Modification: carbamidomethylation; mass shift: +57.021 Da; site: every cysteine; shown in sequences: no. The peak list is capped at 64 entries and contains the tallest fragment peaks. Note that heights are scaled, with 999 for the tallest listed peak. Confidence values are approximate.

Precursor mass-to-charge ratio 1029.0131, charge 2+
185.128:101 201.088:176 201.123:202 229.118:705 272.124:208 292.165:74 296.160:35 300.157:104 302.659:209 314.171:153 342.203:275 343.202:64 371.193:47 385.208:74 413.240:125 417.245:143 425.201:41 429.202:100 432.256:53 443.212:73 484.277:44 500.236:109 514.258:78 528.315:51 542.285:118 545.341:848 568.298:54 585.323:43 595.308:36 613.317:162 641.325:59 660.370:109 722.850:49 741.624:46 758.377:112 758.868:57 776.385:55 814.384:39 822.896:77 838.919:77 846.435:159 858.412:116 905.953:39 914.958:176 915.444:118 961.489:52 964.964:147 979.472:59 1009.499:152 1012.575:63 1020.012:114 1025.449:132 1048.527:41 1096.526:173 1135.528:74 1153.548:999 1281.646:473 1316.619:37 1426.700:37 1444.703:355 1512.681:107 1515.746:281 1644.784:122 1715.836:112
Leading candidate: VEIAEAYKGSYGEDLREK
Estimated confidence: almost certain
Modified residues: none; Precursor mass error: +0.2 ppm; Intensity explained: 83%; Backbone bonds with an ion: 14 of 17; Protein match: Annexin (EmuJ_000041200, A0A087VWP5)
Peak identities:
185.128  IA internal
201.088  AE internal
201.123  a2
229.118  b2
272.124  AEA internal
292.165  YK internal
296.160  EIA-18 internal
314.171  EIA internal
342.203  b3
385.208  IAEA internal
413.240  b4
432.256  y3
443.212  EIAE internal
514.258  EDLR internal
528.315  y4-17
542.285  b5
545.341  y4
585.323  a6
595.308  b6-18
613.317  b6
641.325  y11^2+
660.370  y5
722.850  y12^2+
758.377  y13^2+
776.385  b7
814.384  y14-17^2+
822.896  y14^2+
846.435  y7
858.412  y15^2+
905.953  y16-18^2+
914.958  y16^2+
961.489  b9
979.472  y17^2+
1009.499  y8
1020.012  parent-18^2+
1048.527  b10
1096.526  y9
1135.528  y10-18
1153.548  y10
1281.646  y11
1426.700  y12-18
1444.703  y12
1512.681  b14
1515.746  y13
1644.784  y14
1715.836  y15

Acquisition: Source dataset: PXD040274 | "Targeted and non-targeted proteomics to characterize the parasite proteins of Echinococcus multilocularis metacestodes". In terms of species, the sample is from Echinococcus multilocularis. The sample: material: metacestode vesicle tissue; method: nanoLC C18, Q Exactive, data-dependent label-free. The enzyme used for digestion was trypsin. Fragmentation mode: HCD.